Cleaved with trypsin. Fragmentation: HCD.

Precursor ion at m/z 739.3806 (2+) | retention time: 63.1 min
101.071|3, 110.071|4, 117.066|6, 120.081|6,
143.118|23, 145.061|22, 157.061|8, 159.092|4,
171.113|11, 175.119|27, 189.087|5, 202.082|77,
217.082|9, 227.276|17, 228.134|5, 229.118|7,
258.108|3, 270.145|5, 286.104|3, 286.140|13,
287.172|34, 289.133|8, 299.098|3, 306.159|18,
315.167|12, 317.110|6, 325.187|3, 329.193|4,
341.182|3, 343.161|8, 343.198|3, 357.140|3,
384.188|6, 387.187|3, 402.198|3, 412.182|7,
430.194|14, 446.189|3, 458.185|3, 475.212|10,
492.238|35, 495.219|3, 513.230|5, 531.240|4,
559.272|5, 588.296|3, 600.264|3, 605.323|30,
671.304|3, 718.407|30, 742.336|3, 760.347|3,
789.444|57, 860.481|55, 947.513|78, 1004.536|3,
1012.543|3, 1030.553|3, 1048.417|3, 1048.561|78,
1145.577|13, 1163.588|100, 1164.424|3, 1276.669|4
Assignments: y10+ (1163.588); y8+ (947.513); y9+ (1048.561); b3+ (202.082); y6+ (789.444); y7+ (860.481); y3+ (492.238); a4+ (287.172); y4+ (605.323); y5+ (718.407); y1+ (175.119); internal GL-CO (143.118); b2+ (145.061); y2+ (306.159); b5+ (430.194); internal GLD (286.140); y10-H2O+ (1145.577); b4+ (315.167); internal GL (171.113); y3-NH3+ (475.212); internal DT (217.082); y2-NH3+ (289.133); internal GGLD (343.161); b5-H2O+ (412.182); internal LD (229.118); a2+ (117.066); internal GGL (228.134); internal TS (189.087); b6-H2O+ (513.230); b6+ (531.240); y11+ (1276.669); immonium W (159.092); a5+ (402.198); y4-NH3+ (588.296); b7-H2O+ (600.264); y9-H2O+ (1030.553); b9-H2O+ (742.336); b8-H2O+ (671.304); b9+ (760.347); internal SAAL (343.198); internal GLDT (387.187)
Top candidate: SGGLDTSAALLWMR
Chance of being right: 99%
Formula: C64H104N18O20S | Monoisotopic mass: 1476.7395 Da | Precursor mass error: +4.8 ppm | Matched intensity: 89% | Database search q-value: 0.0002 | Precursor neutral mass: 1476.747 Da | Cleavage: one end was not made by the enzyme | Residues whose order the peaks leave open: S1-G2